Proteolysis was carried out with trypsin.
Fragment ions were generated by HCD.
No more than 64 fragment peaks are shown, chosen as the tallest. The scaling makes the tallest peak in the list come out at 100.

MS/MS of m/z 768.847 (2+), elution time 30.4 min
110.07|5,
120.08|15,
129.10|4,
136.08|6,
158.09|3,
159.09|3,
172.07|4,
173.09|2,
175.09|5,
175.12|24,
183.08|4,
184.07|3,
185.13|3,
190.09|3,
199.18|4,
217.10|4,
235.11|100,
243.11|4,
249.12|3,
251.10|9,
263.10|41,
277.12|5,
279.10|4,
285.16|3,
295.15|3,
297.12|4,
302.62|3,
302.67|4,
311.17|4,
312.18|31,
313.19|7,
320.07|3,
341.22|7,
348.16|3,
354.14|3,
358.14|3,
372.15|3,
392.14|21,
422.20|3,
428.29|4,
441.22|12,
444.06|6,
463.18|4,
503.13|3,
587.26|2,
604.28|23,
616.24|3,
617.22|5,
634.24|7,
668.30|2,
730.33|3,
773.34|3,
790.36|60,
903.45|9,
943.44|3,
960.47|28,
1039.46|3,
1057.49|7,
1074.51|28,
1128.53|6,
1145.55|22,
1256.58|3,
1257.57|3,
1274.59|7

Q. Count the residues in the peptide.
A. Length: 12 residues.

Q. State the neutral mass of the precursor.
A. That works out to 1535.679 Da: (m/z − 1.00728) × 2.

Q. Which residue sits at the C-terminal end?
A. R, arginine.

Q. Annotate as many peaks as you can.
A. 110.07 is imm. H | 120.08 is imm. F | 136.08 is imm. Y | 158.09 is y1-NH3 | 159.09 is imm. W | 172.07 is int NG | 175.12 is y1 | 235.11 is a2 | 243.11 is int ANG | 249.12 is int FE-CO | 263.10 is b2 | 277.12 is int FE | 285.16 is int NGI | 295.15 is y2-NH3 | 312.18 is y2 | 348.16 is int FEA | 372.15 is int EANG | 392.14 is b3 | 441.22 is y3 | 463.18 is b4 | 587.26 is y4-NH3 | 604.28 is y4 | 616.24 is b6-H2O | 617.22 is b6-NH3 | 634.24 is b6 | 773.34 is y5-NH3 | 790.36 is y5 | 903.45 is y6 | 943.44 is y7-NH3 | 960.47 is y7 | 1057.49 is y8-NH3 | 1074.51 is y8 | 1128.53 is y9-NH3 | 1145.55 is y9 | 1256.58 is y10-H2O | 1257.57 is y10-NH3 | 1274.59 is y10

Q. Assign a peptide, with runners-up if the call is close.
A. DFEANGIWYEHR
ID confidence: very strong, 99%
Lower-ranked matches: none

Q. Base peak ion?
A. The peak at m/z 235.11 is assigned to a2, which represents the first 2 residues (DF), charge 1+, minus CO.

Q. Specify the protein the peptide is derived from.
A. Isocitrate dehydrogenase [NADP] (EmuJ_001068500, A0A068YDW6), residues 248 to 259 (shared; other genes: 1).

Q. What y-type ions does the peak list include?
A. y1, y2, y3, y4, y5, y6, y7, y8, y9 and y10.